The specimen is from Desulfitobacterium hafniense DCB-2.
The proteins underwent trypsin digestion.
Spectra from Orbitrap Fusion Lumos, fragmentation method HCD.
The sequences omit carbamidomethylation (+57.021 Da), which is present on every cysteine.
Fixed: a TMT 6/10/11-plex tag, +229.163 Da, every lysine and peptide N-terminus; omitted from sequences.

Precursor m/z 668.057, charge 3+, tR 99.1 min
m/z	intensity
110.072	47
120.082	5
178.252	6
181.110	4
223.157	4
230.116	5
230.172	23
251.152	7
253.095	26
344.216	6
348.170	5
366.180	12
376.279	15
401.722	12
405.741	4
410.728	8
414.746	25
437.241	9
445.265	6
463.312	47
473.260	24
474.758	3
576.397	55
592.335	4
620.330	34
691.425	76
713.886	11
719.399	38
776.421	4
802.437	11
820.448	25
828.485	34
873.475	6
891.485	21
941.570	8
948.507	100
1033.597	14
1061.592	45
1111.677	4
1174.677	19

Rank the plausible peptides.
{"NEFVTAGLLHDISK": "firm, 99%"}

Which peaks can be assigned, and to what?
| m/z | ion |
|---|---|
| 110.072 | H immonium |
| 120.082 | F immonium |
| 223.157 | y2-H2O^2+ |
| 230.116 | int(TAG) |
| 230.172 | whole tag |
| 251.152 | int(LH) |
| 253.095 | int(HD) |
| 344.216 | b1 |
| 366.180 | int(LHD) |
| 376.279 | y1 |
| 405.741 | y5-H2O^2+ |
| 414.746 | y5^2+ |
| 445.265 | a2 |
| 463.312 | y2 |
| 473.260 | b2 |
| 576.397 | y3 |
| 592.335 | a3 |
| 620.330 | b3 |
| 691.425 | y4 |
| 713.886 | b11^2+ |
| 719.399 | b4 |
| 802.437 | b5-H2O |
| 820.448 | b5 |
| 828.485 | y5 |
| 873.475 | b6-H2O |
| 891.485 | b6 |
| 941.570 | y6 |
| 948.507 | b7 |
| 1033.597 | a8 |
| 1061.592 | b8 |
| 1111.677 | y8 |
| 1174.677 | b9 |

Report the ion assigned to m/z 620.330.
m/z 620.330 is labelled b3, which refers to the first 3 residues (NEF), charge 1+.

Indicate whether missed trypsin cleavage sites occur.
None present.

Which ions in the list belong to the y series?
y1, y2, y3, y4, y5, y6 and y8.

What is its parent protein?
Metal dependent phosphohydrolase (Dhaf_4085, B8FT78), residues 52 to 65.